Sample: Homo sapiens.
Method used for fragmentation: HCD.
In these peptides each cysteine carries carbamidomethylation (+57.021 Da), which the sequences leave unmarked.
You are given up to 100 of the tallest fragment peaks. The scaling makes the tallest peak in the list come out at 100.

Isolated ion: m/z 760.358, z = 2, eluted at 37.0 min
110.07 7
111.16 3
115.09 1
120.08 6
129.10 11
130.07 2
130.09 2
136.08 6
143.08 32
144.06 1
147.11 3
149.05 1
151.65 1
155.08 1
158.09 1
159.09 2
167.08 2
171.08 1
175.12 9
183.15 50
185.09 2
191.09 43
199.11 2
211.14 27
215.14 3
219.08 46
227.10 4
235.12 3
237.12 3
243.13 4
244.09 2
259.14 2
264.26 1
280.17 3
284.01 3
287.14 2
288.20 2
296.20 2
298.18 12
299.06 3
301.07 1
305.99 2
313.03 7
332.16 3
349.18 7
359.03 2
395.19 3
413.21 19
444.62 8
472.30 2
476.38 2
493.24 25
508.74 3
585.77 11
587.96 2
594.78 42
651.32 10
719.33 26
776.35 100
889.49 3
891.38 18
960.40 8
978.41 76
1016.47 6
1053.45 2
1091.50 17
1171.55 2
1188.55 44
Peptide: SMLPLSDGPEGSSSR
Confidence: 99%
Modified residues: none
Molecular formula: C61H102N18O25S
Share of listed intensity explained: 79%
Bonds covered: 10 of 14
Protein match: ZZ-type zinc finger-containing protein 3 (ZZZ3, Q8IYH5)
Neutral mass: 1518.701 Da
Explained peaks: 175.12 = y1, 349.18 = y3, 493.24 = y5, 719.33 = y7, 776.35 = y8, 891.38 = y9, 978.41 = y10, 1091.50 = y11, 1188.55 = y12, 594.78 = y12++, 651.32 = y13++, 219.08 = b2, 332.16 = b3, 158.09 = y1-NH3, 960.40 = y10-H2O, 585.77 = y12-H2O++, 191.09 = a2, 155.08 = int GP, 183.15 = int LP-CO, 199.11 = int PE-CO, 211.14 = int LP, 227.10 = int PE, 280.17 = int PLS-H2O, 298.18 = int PLS, 413.21 = int PLSD